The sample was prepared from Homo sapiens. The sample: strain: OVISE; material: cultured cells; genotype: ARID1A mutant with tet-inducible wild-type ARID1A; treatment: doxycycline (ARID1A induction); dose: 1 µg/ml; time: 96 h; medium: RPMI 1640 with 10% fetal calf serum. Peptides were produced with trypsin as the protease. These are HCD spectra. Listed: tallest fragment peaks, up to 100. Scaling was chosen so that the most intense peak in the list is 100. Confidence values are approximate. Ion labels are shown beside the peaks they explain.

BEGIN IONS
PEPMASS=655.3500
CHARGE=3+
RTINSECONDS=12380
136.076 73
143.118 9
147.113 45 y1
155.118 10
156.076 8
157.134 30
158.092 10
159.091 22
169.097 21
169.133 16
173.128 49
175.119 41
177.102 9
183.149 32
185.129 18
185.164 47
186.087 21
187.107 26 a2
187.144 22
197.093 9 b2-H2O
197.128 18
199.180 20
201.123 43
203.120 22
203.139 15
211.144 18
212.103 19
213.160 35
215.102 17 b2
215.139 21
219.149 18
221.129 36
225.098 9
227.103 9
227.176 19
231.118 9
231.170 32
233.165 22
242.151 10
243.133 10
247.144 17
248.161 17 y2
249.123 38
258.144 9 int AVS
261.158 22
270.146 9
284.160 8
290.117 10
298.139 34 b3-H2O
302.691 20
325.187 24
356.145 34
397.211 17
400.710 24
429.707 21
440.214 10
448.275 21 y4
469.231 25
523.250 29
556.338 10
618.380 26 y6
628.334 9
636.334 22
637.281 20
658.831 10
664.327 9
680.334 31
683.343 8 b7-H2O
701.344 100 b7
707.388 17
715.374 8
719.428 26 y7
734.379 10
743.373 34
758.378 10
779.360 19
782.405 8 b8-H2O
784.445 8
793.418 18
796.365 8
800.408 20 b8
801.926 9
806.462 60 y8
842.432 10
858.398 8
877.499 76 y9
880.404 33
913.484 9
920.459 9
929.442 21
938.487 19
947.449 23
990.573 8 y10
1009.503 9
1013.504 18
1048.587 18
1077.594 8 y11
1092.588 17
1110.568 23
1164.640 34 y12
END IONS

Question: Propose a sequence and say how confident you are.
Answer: (ac)-ATTLSNAVSSLASTGLSLTK 90%

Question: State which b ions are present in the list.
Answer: b2, b7 and b8.